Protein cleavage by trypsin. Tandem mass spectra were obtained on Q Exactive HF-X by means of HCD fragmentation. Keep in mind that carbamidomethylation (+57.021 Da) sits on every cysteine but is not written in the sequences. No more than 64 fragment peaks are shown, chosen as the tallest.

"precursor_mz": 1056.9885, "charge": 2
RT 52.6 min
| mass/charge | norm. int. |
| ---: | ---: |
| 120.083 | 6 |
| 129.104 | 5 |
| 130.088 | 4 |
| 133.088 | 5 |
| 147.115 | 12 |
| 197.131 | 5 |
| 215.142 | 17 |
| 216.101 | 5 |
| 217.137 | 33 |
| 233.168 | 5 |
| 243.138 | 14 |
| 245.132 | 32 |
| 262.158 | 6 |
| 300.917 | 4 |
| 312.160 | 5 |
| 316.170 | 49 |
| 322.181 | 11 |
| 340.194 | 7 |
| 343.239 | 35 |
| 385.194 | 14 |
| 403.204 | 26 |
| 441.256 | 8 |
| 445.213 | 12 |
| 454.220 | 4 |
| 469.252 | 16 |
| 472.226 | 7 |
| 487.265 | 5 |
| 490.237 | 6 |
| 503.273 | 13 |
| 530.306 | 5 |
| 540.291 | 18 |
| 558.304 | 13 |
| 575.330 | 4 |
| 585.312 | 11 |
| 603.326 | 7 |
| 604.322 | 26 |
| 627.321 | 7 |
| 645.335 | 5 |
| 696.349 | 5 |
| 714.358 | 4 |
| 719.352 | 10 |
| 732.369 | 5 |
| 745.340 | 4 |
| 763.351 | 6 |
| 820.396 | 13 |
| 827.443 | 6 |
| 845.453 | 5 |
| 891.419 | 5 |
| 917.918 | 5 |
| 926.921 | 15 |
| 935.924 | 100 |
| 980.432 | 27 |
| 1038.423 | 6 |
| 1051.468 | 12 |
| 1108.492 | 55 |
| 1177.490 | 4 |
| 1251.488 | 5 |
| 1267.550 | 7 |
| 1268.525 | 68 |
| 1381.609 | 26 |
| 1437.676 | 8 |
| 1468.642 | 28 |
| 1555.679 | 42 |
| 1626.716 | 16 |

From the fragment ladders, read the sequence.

Precursor neutral mass is 2111.962 Da (m/z 1056.9885, charge state 2+).

Start at 19.018 (water plus a proton) and follow the y series from the C-terminus:
y1 147.115: +128.097 = K
y3 343.239: +196.124 = maybe P + V; order not shown
y4 503.273: +160.034 = C(+57.02)
y5 604.322: +101.049 = T
y6 719.352: +115.030 = D
y7 820.396: +101.044 = T
y8 980.432: +160.036 = C(+57.02)
y9 1051.468: +71.036 = A
y10 1108.492: +57.024 = G
y11 1268.525: +160.033 = C(+57.02)
y12 1381.609: +113.084 = L/I
y13 1468.642: +87.033 = S
y14 1555.679: +87.037 = S
y15 1626.716: +71.037 = A
Step from the final y ion to the whole peptide (MH+): 486.25 = a stretch of undetermined residues

In the b series, reading runs from the N-terminus and begins at a proton (1.007):
b2 243.138: +242.131 = maybe E + L/I, or K + N; order not shown
b3 340.194: +97.056 = P
b4 487.265: +147.071 = F
b5 558.304: +71.039 = A
b6 645.335: +87.031 = S
b7 732.369: +87.034 = S
b8 845.453: +113.084 = L/I

So far the sequence reads <242.131>PFASSLCGACTDTC<196.124>K, with masses in place of the unread parts. I and L are not distinguished.

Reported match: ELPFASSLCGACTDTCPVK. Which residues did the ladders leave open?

The gap of 242.131 is EL, calculated 242.127.
The gap of 196.124 is PV, calculated 196.121.
Peptide mass: 2111.933 Da (calculated).

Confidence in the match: very strong
Fragment annotation: 120.083 = Imm-F | 129.104 = y1-18 | 130.088 = y1-17 | 147.115 = y1 | 197.131 = int. PV | 215.142 = a2 | 217.137 = int. PF-28 | 243.138 = b2 | 245.132 = int. PF | 316.170 = int. PFA | 322.181 = b3-18 | 340.194 = b3 | 343.239 = y3 | 403.204 = int. PFAS | 469.252 = b4-18 | 487.265 = b4 | 490.237 = int. PFASS | 503.273 = y4 | 530.306 = a5 | 540.291 = b5-18 | 558.304 = b5 | 603.326 = int. PFASSL | 604.322 = y5 | 627.321 = b6-18 | 645.335 = b6 | 714.358 = b7-18 | 719.352 = y6 | 732.369 = b7 | 820.396 = y7 | 827.443 = b8-18 | 845.453 = b8 | 926.921 = y17-18^2+ | 935.924 = y17^2+ | 980.432 = y8 | 1051.468 = y9 | 1108.492 = y10 | 1251.488 = y11-17 | 1268.525 = y11 | 1381.609 = y12 | 1468.642 = y13 | 1555.679 = y14 | 1626.716 = y15